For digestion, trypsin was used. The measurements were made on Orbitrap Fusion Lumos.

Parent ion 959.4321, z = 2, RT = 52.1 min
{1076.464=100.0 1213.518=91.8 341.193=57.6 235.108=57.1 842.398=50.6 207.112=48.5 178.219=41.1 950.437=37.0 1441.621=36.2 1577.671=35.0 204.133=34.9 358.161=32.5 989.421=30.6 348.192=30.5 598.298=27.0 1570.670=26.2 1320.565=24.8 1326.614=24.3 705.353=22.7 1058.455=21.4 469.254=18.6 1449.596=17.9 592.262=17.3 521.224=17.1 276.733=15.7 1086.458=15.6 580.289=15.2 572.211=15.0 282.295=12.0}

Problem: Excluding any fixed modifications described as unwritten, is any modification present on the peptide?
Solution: No, nothing to report.

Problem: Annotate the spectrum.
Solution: y2 +GK at 204.133; y3 +H at 341.193; y4 +Q at 469.254; y5 +E at 598.298; y8 +EFD at 989.421; y9 +S at 1076.464; y10 +H at 1213.518; y11 +L at 1326.614; y12 +D at 1441.621; y13 +E at 1570.670; b2 +AY at 235.108; b3 +L at 348.192; b5 +ED at 592.262; b6 +L at 705.353; b7 +H at 842.398; b11 at 1320.565; b12 +E at 1449.596; b13 +Q at 1577.671; y5-H2O at 580.289; y9-H2O at 1058.455; a2 at 207.112; precursor-H2O++ at 950.437; int LED at 358.161; int YLED at 521.224

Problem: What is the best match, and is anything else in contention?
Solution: AYLEDLHSEFDEQHGK [confident]

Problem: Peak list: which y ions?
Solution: y2, y3, y4, y5, y8, y9, y10, y11, y12 and y13.

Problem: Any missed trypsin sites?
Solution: No site was missed.

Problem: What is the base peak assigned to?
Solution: That peak, m/z 1076.464, is y9: the last 9 residues (SEFDEQHGK), charge 1+.